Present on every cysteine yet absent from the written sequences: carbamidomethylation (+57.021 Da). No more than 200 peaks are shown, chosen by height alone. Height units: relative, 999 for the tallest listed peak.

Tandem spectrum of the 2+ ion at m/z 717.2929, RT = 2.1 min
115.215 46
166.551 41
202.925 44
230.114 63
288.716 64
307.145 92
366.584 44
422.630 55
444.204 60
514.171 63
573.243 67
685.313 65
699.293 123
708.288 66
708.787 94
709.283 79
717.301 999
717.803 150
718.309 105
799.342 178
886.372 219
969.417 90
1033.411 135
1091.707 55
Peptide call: GNTQM[+15.9949]SPEEHCK
Confidence: very strong
Formula: C55H88N18O23S2 | Calculated mass: 1432.5711 Da | Precursor error: +0.1 ppm | Share of listed intensity explained: 38% | Backbone bonds with an ion: 6 of 11 | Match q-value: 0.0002 | Stretches of unproven order: G1-Q4, P7-E8, C11-K12
Peak annotations: 886.372 is y7+, 799.342 is y6+, 1033.411 is y8+, 708.787 is precursor-NH3++, 307.145 is y2+, 969.417 is y8-CH4SO+, 709.283 is precursor-NH3++ M+1, 573.243 is y4+, 708.288 is precursor-H2O++, 230.114 is TQ internal, 444.204 is y3+

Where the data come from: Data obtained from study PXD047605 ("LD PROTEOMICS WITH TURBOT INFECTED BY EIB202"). Organism: Scophthalmus maximus. Experimental condition: material: liver lipid droplets; time: 48 hours post-injection; treatment: PBS injection (control). Proteins were proteolysed with trypsin. MS2 spectra: HCD, acquired on Q Exactive HF.